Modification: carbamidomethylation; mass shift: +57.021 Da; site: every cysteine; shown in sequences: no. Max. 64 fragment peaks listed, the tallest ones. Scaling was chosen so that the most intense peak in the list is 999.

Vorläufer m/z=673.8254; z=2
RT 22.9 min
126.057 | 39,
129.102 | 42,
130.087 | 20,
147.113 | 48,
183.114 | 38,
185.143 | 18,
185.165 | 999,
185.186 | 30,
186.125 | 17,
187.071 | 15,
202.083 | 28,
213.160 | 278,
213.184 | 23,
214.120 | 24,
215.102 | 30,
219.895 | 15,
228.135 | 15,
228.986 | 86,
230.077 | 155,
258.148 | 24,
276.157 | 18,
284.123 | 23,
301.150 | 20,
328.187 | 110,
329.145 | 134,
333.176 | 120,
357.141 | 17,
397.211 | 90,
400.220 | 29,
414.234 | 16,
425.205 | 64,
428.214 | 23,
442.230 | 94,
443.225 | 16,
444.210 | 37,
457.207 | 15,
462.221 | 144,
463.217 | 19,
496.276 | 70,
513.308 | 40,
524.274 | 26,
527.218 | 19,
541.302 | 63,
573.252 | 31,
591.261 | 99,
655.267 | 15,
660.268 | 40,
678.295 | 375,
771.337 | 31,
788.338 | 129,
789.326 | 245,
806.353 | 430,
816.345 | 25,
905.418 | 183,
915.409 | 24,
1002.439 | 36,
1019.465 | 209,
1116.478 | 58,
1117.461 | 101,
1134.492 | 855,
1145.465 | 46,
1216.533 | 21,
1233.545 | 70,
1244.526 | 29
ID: LVDNVQSEEGEK
Estimated confidence: 99%
Formula: C55H91N15O24
Monoisotopic mass: 1345.6361 Da
Precursor error: +0.1 ppm
Matched intensity: 86%
Backbone bonds with an ion: 10 of 11
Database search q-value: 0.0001
Order not shown by the fragments: L1-V2
Marked peaks:
126.057 | 39 unknown,
129.102 | 42 y1-H2O,
130.087 | 20 y1-NH3,
147.113 | 48 y1,
183.114 | 38 unknown,
185.143 | 18 unknown,
185.165 | 999 a2,
185.186 | 30 unknown,
186.125 | 17 internal NV-CO,
187.071 | 15 internal EG,
202.083 | 28 internal DN-CO,
213.160 | 278 b2,
213.184 | 23 unknown,
214.120 | 24 internal NV,
215.102 | 30 internal VD,
219.895 | 15 unknown,
228.135 | 15 internal VQ,
228.986 | 86 unknown,
230.077 | 155 internal DN,
258.148 | 24 y2-H2O,
276.157 | 18 y2,
284.123 | 23 unknown,
301.150 | 20 unknown,
328.187 | 110 b3,
329.145 | 134 internal VDN,
333.176 | 120 y3,
357.141 | 17 unknown,
397.211 | 90 unknown,
400.220 | 29 unknown,
414.234 | 16 a4,
425.205 | 64 b4-NH3,
428.214 | 23 internal VDNV,
442.230 | 94 b4,
443.225 | 16 unknown,
444.210 | 37 y4-H2O,
457.207 | 15 internal DNVQ,
462.221 | 144 y4,
463.217 | 19 unknown,
496.276 | 70 unknown,
513.308 | 40 unknown,
524.274 | 26 b5-NH3,
527.218 | 19 unknown,
541.302 | 63 b5,
573.252 | 31 y5-H2O,
591.261 | 99 y5,
655.267 | 15 unknown,
660.268 | 40 unknown,
678.295 | 375 y6,
771.337 | 31 unknown,
788.338 | 129 y7-H2O,
789.326 | 245 y7-NH3,
806.353 | 430 y7,
816.345 | 25 unknown,
905.418 | 183 y8,
915.409 | 24 unknown,
1002.439 | 36 y9-NH3,
1019.465 | 209 y9,
1116.478 | 58 y10-H2O,
1117.461 | 101 y10-NH3,
1134.492 | 855 y10,
1145.465 | 46 unknown,
1216.533 | 21 y11-NH3,
1233.545 | 70 unknown,
1244.526 | 29 unknown

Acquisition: Digestion was done with trypsin. For these measurements the instrument was Orbitrap Exploris 480 and fragmentation was done by HCD.